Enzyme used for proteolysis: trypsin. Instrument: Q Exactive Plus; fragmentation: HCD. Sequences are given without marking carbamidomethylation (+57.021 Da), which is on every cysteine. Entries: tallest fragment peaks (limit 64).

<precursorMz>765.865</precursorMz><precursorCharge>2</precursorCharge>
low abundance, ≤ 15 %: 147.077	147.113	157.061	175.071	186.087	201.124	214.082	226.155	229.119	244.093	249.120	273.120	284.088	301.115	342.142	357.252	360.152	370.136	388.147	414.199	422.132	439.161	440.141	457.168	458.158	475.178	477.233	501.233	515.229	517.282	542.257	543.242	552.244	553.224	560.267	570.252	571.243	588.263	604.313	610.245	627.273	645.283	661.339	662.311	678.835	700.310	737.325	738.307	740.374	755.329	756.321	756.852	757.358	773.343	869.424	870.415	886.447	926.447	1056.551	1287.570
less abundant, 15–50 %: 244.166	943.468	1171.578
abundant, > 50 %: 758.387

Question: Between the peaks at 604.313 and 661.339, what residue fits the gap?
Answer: They sit 57.026 apart, and that matches glycine (G) (residue mass 57.021).

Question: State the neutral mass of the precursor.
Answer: The neutral mass is 1529.715 Da, from (m/z − 1.00728) × 2.

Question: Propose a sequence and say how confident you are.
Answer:
- SSGQDLGQPGSCLPK [99%]

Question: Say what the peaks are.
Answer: 147.113 = y1 | 244.166 = y2 | 357.252 = y3 | 517.282 = y4 | 604.313 = y5 | 661.339 = y6 | 758.387 = y7 | 886.447 = y8 | 943.468 = y9 | 1056.551 = y10 | 1171.578 = y11 | 678.835 = y13^2 | 175.071 = b2 | 360.152 = b4 | 475.178 = b5 | 588.263 = b6 | 645.283 = b7 | 773.343 = b8 | 1287.570 = b13 | 226.155 = y2-18 | 740.374 = y7-18 | 869.424 = y8-17 | 926.447 = y9-17 | 157.061 = b2-18 | 214.082 = b3-18 | 342.142 = b4-18 | 457.168 = b5-18 | 570.252 = b6-18 | 627.273 = b7-18 | 755.329 = b8-18 | 756.321 = b8-17 | 147.077 = a2 | 560.267 = a6 | 756.852 = precursor-18^2 | 757.358 = precursor-17^2 | 186.087 = GQ internal | 201.124 = DL-28 internal | 229.119 = DL internal | 244.093 = QD internal | 273.120 = SGQ internal | 301.115 = GQD internal | 388.147 = SGQD internal | 414.199 = GQDL internal | 515.229 = PGSCL internal

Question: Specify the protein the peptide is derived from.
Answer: Emb-9 (WBGene00092082, A0A2A6BQ56, Pristionchus pacificus), residues 1577 to 1591.

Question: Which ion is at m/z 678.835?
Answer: The identity of the m/z 678.835 peak is y13^2: the last 13 residues (GQDLGQPGSCLPK), charge 2+.

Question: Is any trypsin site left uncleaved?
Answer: Zero.

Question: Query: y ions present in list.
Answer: y1, y2, y3, y4, y5, y6, y7, y8, y9, y10, y11 and y13.